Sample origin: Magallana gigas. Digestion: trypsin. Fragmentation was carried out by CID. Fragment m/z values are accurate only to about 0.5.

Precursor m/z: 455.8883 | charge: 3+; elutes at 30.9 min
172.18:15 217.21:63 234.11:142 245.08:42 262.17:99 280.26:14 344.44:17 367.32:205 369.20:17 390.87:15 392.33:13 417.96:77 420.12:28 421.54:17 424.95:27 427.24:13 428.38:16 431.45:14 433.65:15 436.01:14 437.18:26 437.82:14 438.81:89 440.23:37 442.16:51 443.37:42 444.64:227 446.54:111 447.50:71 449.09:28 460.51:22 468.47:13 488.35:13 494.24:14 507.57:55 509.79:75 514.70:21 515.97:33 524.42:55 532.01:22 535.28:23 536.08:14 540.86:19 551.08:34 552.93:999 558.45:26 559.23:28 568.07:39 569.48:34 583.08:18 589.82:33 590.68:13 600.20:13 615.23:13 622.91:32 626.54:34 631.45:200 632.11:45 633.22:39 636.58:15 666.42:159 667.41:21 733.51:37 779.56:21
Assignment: NFGQADPEFGRK (0.99)
Modified residues: none
Elemental formula: C60H88N18O19
Explained intensity: 44%
Observed mass: 1364.643 Da
Order not fixed by the main ion series: P7-E8, F9-K12
Fragment annotation: 234.11: a2, 262.17: b2, 367.32: y6^2, 424.95: y7^2, 460.51: y8^2, 507.57: y4, 524.42: y9^2, 552.93: y10^2, 626.54: y11^2, 733.51: y6